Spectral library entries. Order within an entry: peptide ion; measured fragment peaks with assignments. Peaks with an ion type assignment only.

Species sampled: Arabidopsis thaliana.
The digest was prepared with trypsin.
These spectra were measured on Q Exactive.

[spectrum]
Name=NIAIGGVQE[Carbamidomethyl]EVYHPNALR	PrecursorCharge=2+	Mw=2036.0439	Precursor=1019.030
mz  Height  label
175.119  25  y1
200.140  65  a2
211.108  2  b2-NH3
228.135  90  b2
282.146  2  b3-NH3
285.156  2  internal GVQ
299.172  80  b3
553.313  5  y5-NH3
570.336  100  y5
707.399  46  y6
870.461  42  y7
969.526  21  y8
1098.571  25  y9
1284.633  25  y10
1395.677  8  y11-NH3
1412.694  38  y11
1568.778  19  y13
1608.786  7  y14-NH3
1625.804  91  y14
1738.897  18  y15
1739.893  23  y15 13C
1809.936  12  y16
1810.927  20  y16 13C
Certainty: 85%